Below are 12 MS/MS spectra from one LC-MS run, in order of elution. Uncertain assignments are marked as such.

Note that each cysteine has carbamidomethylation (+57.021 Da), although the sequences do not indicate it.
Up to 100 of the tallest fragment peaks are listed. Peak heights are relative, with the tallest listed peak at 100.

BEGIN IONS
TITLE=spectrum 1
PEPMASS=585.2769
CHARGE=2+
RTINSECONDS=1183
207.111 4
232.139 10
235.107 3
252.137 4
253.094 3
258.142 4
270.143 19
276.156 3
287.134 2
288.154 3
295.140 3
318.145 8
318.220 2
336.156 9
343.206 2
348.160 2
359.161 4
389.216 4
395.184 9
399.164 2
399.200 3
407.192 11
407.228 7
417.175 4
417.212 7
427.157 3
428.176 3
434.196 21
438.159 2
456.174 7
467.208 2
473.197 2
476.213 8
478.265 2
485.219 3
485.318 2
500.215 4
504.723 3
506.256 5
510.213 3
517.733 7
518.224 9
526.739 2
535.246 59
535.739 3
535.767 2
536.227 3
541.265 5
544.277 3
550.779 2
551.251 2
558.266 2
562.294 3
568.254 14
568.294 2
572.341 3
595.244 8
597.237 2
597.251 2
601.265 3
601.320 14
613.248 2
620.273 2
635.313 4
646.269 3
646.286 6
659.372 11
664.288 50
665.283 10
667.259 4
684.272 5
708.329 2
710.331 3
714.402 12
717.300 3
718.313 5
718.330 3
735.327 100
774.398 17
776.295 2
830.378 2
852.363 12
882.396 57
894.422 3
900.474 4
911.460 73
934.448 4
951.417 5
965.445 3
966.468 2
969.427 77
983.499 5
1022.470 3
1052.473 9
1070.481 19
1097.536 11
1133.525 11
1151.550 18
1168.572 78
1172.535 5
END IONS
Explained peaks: 232.139 y2 +GR, 434.196 y4 +SD, 535.246 y5 +T, 664.288 y6 +E, 735.327 y7 +A, 882.396 y8 +F, 969.427 y9 +S, 485.219 y9++, 1070.481 y10 +T, 535.739 y10++, 288.154 b3 +VTS, 506.256 b5 +FA, 635.313 b6 +E, 417.175 y4-NH3, 518.224 y5-NH3, 646.286 y6-H2O, 718.313 y7-NH3, 359.161 y7-H2O++, 951.417 y9-H2O, 476.213 y9-H2O++, 1052.473 y10-H2O, 526.739 y10-H2O++, 270.143 b3-H2O, 417.212 b4-H2O, 718.330 b7-H2O, 478.265 a5, 207.111 SF-CO internal, 235.107 SF internal, 318.145 TSF-H2O internal, 336.156 TSF internal, 407.192 TSFA internal
Suggested sequence: VTSFAETSDGR, probability 0.99
Mass error: +2.7 ppm | Cleavages seen: 8 of 10 | Observed mass: 1168.539 Da
Looks chimeric with: AWHDSSPAIGK/2 at m/z 584.79, with 395.184 b3, 572.341 y6, 597.237 b5, 659.372 y7, 684.272 b6, 774.398 y8, 852.363 b8, 911.460 y9, 965.445 b9, 1022.470 b10, 1097.536 y10

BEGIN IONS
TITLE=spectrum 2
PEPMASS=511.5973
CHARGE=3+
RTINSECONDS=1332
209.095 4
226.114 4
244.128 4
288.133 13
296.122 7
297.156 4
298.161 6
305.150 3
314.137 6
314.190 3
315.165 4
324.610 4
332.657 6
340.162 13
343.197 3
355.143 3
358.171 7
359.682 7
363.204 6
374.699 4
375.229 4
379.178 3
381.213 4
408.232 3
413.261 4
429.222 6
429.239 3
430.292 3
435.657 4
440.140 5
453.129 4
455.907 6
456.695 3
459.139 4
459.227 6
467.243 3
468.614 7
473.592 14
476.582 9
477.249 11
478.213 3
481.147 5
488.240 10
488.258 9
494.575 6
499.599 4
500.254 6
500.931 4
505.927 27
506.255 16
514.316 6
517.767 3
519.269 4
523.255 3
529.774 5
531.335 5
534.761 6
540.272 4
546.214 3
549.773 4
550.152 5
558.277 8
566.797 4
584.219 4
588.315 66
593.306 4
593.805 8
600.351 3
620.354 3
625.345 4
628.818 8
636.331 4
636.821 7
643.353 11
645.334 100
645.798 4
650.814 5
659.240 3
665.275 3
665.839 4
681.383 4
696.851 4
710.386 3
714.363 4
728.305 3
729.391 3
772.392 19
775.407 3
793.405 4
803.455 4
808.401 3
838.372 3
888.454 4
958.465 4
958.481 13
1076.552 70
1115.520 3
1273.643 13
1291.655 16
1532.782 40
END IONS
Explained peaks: 430.292 y3 +VRR, 531.335 y4 +T, 488.258 y7++ +WEE, 1076.552 y8 +T, 588.315 y9++ +V, 645.334 y10++ +N, 244.128 b2 +DK, 358.171 b3 +N, 314.190 y2-NH3, 413.261 y3-NH3, 514.316 y4-NH3, 643.353 y5-NH3, 772.392 y6-NH3, 958.481 y7-NH3, 529.774 y8-H2O++, 636.331 y10-H2O++, 636.821 y10-NH3++, 226.114 b2-H2O, 340.162 b3-H2O, 540.272 b5-H2O, 505.927 parent-NH3+++, 1532.782 parent, 288.133 TW internal, 297.156 NVT-H2O internal, 315.165 NVT internal
Suggested sequence: DKNVTWEETVRR, probability 0.99
Mass error: -2.8 ppm | Cleavages seen: 6 of 11 | Observed mass: 1531.770 Da

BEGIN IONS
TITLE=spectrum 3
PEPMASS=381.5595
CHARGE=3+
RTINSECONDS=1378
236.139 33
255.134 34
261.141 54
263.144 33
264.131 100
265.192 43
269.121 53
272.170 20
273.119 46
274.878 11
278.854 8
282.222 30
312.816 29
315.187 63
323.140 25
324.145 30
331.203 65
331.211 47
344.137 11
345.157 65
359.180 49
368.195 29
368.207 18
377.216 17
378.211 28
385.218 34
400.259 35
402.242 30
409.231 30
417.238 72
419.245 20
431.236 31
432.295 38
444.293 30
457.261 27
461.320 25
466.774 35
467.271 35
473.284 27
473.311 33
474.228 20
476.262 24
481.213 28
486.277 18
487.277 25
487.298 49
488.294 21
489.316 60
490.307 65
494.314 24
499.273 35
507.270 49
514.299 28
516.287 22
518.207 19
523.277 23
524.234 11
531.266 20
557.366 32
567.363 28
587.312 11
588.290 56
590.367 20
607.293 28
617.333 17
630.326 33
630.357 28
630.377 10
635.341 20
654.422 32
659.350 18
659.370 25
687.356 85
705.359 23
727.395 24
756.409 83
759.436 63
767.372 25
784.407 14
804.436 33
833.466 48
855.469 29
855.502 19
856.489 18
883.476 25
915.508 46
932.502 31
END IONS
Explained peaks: 417.238 y5, 514.299 y6 +P, 833.466 y8 +YR, 466.774 y9++ +V, 473.284 b4, 315.187 b5++ +R, 915.508 y9-NH3, 282.222 a3
Suggested sequence: LPVYRPGGGVK, probability 0.90
Mass error: -3.6 ppm | Cleavages seen: 5 of 10 | Observed mass: 1141.657 Da

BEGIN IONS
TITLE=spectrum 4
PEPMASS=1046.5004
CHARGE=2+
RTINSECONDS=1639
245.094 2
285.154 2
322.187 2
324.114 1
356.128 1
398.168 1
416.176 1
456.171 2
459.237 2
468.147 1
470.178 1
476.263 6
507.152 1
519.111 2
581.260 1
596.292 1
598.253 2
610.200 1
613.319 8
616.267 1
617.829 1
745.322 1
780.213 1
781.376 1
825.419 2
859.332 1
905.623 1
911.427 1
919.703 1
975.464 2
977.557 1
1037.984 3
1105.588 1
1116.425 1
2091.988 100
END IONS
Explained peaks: 322.187 y2 +FR, 476.263 y4 +PG, 613.319 y5 +H, 1105.588 y9, 975.464 y17++, 616.267 b7, 859.332 b9 +QD, 1116.425 b11 +QE, 459.237 y4-NH3, 596.292 y5-NH3, 598.253 b7-H2O, 1037.984 parent-NH3++, 2091.988 parent
Suggested sequence: AAEGDATQDQELLHHPGFR, probability 0.90
Mass error: +4.4 ppm | Cleavages seen: 8 of 18 | Observed mass: 2090.986 Da

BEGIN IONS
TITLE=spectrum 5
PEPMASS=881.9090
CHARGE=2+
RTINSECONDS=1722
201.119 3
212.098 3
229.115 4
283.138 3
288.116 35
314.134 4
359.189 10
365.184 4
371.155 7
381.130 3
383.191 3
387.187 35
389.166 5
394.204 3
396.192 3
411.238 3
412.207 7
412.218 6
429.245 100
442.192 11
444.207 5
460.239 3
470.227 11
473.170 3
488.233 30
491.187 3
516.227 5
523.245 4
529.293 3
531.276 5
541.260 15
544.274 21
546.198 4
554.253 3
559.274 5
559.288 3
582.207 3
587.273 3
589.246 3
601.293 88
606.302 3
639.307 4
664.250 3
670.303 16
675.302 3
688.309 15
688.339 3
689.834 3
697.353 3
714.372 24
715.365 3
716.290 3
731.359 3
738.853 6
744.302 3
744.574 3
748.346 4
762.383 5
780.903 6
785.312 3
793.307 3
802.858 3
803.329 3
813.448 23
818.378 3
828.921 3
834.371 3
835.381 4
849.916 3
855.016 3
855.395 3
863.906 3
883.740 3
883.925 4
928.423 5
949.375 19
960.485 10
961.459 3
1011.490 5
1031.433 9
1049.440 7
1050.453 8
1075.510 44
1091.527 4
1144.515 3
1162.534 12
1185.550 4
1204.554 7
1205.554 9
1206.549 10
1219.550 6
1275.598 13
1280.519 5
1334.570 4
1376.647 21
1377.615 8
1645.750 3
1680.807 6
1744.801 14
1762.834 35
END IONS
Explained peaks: 429.245 y4, 544.274 y5 +D, 601.293 y6 +G, 714.372 y7 +L, 813.448 y8 +V, 960.485 y9 +M(+15.99), 1075.510 y10 +D, 1204.554 y11 +E, 1275.598 y12 +A, 1376.647 y13 +T, 288.116 b3 +SAE, 387.187 b4 +V, 488.233 b5 +T, 559.274 b6 +A, 688.309 b7 +E, 803.329 b8 +D, 1049.440 b10 +M(+15.99)V, 1162.534 b11 +L, 1219.550 b12 +G, 1334.570 b13 +D, 412.218 y4-NH3, 697.353 y7-NH3, 470.227 b5-H2O, 541.260 b6-H2O, 670.303 b7-H2O, 1031.433 b10-H2O, 1144.515 b11-H2O, 359.189 a4, 460.239 a5, 531.276 a6, 849.916 parent-CH4SO++, 283.138 PNA internal, 383.191 LGDP internal, 1205.554 y11 iso1, 1206.549 y11 iso2
Suggested sequence: SAEVTAEDM(+15.99)VLGDPNAK, probability 0.99
Mass error: -3.2 ppm | Cleavages seen: 11 of 16 | Observed mass: 1761.803 Da

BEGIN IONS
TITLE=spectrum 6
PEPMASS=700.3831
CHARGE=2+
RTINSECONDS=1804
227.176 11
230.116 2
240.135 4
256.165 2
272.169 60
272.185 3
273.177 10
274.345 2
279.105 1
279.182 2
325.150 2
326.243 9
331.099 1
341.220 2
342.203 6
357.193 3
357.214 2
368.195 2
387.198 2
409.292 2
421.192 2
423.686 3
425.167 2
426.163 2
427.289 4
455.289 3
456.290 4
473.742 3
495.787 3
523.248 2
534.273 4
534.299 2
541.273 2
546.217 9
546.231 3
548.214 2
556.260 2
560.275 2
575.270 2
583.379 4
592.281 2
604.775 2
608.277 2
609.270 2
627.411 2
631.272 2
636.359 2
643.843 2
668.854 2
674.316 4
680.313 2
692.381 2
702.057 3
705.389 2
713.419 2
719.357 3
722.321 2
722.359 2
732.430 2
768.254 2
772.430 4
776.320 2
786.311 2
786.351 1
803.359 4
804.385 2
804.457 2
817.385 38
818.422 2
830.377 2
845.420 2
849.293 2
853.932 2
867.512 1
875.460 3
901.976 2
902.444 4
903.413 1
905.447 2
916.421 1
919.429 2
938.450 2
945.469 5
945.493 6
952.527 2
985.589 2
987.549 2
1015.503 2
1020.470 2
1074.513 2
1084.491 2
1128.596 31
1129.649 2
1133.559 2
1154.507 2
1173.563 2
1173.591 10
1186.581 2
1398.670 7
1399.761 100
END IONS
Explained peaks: 272.169 y2 +PR, 387.198 y3 +D, 534.273 y4 +F, 817.385 y7 +PGE, 945.469 y8 +K, 1074.513 y9 +E, 1173.591 y10 +V, 643.843 y11++ +L, 227.176 b2 +LL, 326.243 b3 +V, 455.289 b4 +E, 583.379 b5 +K, 1128.596 b10, 427.289 a4, 1399.761 parent, 342.203 LVE internal, 357.214 VEK internal, 546.217 PGEFD internal
Suggested sequence: LLVEKPGEFDPR, probability 0.99
Mass error: +0.7 ppm | Cleavages seen: 8 of 11 | Observed mass: 1398.752 Da

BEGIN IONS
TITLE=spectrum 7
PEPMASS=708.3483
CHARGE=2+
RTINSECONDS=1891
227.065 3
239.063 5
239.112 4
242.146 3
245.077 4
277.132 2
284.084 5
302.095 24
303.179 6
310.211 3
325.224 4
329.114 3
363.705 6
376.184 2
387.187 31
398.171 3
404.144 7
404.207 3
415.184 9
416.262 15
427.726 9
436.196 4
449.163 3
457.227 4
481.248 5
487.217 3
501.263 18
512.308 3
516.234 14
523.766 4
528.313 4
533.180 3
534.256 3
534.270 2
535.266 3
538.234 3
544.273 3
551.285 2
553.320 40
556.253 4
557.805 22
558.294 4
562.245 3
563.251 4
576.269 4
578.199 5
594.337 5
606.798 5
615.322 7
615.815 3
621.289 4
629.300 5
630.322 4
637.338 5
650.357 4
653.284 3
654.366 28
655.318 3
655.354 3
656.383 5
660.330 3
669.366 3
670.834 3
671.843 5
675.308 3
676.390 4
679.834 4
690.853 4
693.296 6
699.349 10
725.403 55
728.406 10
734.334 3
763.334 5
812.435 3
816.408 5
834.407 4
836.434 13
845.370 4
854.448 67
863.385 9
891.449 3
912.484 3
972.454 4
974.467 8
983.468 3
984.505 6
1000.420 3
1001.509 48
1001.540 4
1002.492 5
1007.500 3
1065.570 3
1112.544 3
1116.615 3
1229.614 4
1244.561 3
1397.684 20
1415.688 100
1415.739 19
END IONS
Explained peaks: 303.179 y2 +QR, 416.262 y3 +I, 553.320 y4 +H, 654.366 y5 +T, 725.403 y6 +A, 854.448 y7 +E, 427.726 y7++, 1001.509 y8 +F, 501.263 y8++, 557.805 y9++ +L, 1229.614 y10 +D, 615.322 y10++, 679.834 y11++ +E, 302.095 b3 +GED, 415.184 b4 +L, 562.245 b5 +F, 863.385 b8 +EAT, 1000.420 b9 +H, 621.289 b11++ +IQ, 637.338 y5-NH3, 836.434 y7-H2O, 984.505 y8-NH3, 606.798 y10-NH3++, 670.834 y11-H2O++, 284.084 b3-H2O, 845.370 b8-H2O, 387.187 a4, 534.256 a5, 699.349 parent-H2O++, 1415.688 parent, 227.065 ED-H2O internal, 239.112 TH internal, 245.077 ED internal, 376.184 DLF internal
Suggested sequence: GEDLFEATHIQR, probability 0.99
Mass error: -1.4 ppm | Cleavages seen: 11 of 11 | Observed mass: 1414.682 Da

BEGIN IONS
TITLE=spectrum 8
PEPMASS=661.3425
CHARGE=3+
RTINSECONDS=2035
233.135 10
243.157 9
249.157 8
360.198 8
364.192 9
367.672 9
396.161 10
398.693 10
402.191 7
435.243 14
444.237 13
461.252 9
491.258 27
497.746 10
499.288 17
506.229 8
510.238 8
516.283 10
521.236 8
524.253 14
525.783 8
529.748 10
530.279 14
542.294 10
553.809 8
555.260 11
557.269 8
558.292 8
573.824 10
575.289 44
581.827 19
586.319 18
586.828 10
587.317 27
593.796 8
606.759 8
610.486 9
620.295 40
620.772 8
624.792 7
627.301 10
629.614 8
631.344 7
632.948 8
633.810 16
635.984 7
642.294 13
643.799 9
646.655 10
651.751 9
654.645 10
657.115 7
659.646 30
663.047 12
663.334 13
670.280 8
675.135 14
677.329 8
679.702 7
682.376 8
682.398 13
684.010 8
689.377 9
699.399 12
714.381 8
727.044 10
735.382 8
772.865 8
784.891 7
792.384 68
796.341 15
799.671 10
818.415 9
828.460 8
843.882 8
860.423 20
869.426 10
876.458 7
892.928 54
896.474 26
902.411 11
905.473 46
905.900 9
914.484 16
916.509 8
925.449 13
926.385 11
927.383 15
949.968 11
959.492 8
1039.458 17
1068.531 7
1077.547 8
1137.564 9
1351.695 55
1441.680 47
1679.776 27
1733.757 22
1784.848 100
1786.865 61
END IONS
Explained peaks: 491.258 y4, 620.295 y5 +E, 792.384 y7 +AT, 905.473 y8 +L, 1068.531 y9 +Y, 444.237 b4, 586.319 b6 +AA, 699.399 b7 +L, 914.484 b9 +QS, 1077.547 b10 +Y, 631.344 b12++ +LA, 1137.564 y10-H2O, 633.810 y11-NH3++, 818.415 y15-H2O++, 682.376 b7-NH3, 896.474 b9-H2O, 530.279 b10-H2O++, 586.828 b11-H2O++, 587.317 b11-NH3++
Suggested sequence: SLKDAALQSYLATEQTSR, probability 0.99
Mass error: -3.0 ppm | Cleavages seen: 9 of 17 | Observed mass: 1981.006 Da

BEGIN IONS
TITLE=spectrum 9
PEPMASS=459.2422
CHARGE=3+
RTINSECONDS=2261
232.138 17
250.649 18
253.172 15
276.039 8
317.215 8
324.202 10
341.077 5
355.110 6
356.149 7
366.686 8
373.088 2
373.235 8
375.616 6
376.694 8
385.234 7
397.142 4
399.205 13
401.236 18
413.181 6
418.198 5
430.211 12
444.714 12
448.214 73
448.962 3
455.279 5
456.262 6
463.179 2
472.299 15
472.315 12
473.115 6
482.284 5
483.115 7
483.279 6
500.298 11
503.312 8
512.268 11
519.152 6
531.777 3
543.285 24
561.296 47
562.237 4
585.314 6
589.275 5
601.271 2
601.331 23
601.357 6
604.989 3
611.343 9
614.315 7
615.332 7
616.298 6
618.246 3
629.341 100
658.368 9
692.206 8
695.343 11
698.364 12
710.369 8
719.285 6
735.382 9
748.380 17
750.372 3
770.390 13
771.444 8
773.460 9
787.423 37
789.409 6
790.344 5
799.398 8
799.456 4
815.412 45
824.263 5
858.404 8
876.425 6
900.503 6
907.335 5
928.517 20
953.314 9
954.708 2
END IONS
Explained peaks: 232.138 y2 +GR, 448.214 y4 +TD, 561.296 y5 +L, 876.425 y7 +EW, 401.236 b3 +RPF, 500.298 b4 +V, 250.649 b4++, 629.341 b5 +E, 815.412 b6 +W, 928.517 b7 +L, 430.211 y4-H2O, 543.285 y5-H2O, 858.404 y7-H2O, 482.284 b4-H2O, 483.279 b4-NH3, 399.205 b6-H2O++, 373.235 a3, 472.299 a4, 787.423 a6, 900.503 a7
Suggested sequence: RPFVEWLTDGR, probability 0.99
Mass error: +0.2 ppm | Cleavages seen: 6 of 10 | Observed mass: 1374.705 Da

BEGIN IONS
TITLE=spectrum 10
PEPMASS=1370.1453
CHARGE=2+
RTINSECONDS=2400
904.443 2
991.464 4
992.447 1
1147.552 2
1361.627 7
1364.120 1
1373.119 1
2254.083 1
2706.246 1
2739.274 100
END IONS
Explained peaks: 904.443 y8, 991.464 y9 +S, 1147.552 y11 +GV, 1361.627 parent-NH3++, 2739.274 parent
Suggested sequence: AVDSLGGQYWTAEDVGVSPSDLESTR, probability 0.60 or anything else, probability 0.40
Observed mass: 2738.276 Da

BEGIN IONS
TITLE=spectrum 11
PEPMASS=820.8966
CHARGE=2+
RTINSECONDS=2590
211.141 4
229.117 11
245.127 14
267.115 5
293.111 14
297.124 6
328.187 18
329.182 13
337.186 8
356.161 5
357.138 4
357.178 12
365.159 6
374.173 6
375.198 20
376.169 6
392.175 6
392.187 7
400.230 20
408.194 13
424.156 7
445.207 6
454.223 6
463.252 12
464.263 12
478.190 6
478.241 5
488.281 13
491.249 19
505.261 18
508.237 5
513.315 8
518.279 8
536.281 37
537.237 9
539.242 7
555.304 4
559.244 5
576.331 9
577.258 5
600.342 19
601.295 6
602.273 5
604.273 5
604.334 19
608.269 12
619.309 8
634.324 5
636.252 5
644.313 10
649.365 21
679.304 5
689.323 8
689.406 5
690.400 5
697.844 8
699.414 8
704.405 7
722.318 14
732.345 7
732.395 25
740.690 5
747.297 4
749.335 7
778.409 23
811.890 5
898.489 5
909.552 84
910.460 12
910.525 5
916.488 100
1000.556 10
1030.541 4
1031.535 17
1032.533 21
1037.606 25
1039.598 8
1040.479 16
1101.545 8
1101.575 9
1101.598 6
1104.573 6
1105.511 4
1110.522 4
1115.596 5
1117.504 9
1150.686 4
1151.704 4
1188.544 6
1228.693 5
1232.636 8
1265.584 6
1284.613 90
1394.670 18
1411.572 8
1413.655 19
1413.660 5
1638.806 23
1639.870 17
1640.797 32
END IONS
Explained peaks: 536.281 y4, 649.365 y5 +L, 778.409 y6 +E, 1040.479 y8 +MM, 1284.613 y10 +PF, 1413.655 y11 +E, 357.178 b4, 454.223 b5 +P, 601.295 b6 +F, 732.345 b7 +M, 1105.511 b10 +MEL, 518.279 y4-H2O, 329.182 a4, 811.890 parent-H2O++, 356.161 EPF-H2O internal, 374.173 EPF internal, 376.169 PFM internal, 636.252 PFMME internal, 749.335 PFMMEL internal
Suggested sequence: GAVEPFMMELPTYR, probability 0.99
Mass error: +2.9 ppm | Cleavages seen: 8 of 13 | Observed mass: 1639.779 Da
Looks chimeric with: LMYEANPMSLLAER/2 at m/z 819.40, with 375.198 y3, 408.194 b3, 488.281 y4, 537.237 b4, 722.318 b6, 916.488 y8, 1101.575 y10

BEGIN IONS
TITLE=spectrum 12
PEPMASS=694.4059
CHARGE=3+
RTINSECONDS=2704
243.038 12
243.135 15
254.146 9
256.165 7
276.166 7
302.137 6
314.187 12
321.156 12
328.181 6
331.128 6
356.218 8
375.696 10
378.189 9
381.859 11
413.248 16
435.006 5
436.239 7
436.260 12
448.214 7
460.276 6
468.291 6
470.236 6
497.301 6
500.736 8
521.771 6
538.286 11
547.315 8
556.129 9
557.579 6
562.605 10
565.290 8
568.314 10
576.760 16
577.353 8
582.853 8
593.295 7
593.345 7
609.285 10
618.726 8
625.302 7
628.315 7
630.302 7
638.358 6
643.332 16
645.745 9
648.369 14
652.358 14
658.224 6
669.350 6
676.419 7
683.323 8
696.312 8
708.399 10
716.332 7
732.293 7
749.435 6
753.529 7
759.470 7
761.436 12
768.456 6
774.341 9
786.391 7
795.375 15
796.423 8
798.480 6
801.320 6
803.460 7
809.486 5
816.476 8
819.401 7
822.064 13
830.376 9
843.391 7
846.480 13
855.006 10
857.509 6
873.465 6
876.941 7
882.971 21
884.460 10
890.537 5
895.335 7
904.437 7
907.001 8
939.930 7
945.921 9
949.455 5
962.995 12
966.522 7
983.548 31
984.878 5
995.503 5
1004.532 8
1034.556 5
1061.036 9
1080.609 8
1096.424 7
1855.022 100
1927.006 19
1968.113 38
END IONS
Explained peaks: 276.166 y2 +TR, 547.315 y5 +LSA, 648.369 y6 +T, 749.435 y13++, 1855.022 y16 +EEV, 1968.113 y17 +L, 356.218 b3 +ILE, 966.522 b8, 436.260 y8-H2O++, 676.419 y12-NH3++, 652.358 b11-NH3++
Suggested sequence: ILEEVERPLIQLTLSATR, probability 0.90
Mass error: +3.2 ppm | Cleavages seen: 8 of 17 | Observed mass: 2080.196 Da

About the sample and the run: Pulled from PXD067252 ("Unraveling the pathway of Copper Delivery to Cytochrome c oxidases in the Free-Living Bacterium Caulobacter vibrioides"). The sample was taken from Caulobacter vibrioides NA1000. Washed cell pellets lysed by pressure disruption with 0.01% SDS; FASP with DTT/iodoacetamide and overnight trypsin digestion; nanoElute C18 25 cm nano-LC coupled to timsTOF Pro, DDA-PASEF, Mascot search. Recorded for this sample: strain: NA1000; material: whole cells. Enzymatic digestion was performed using trypsin. The mass spectrometer was timsTOF Pro.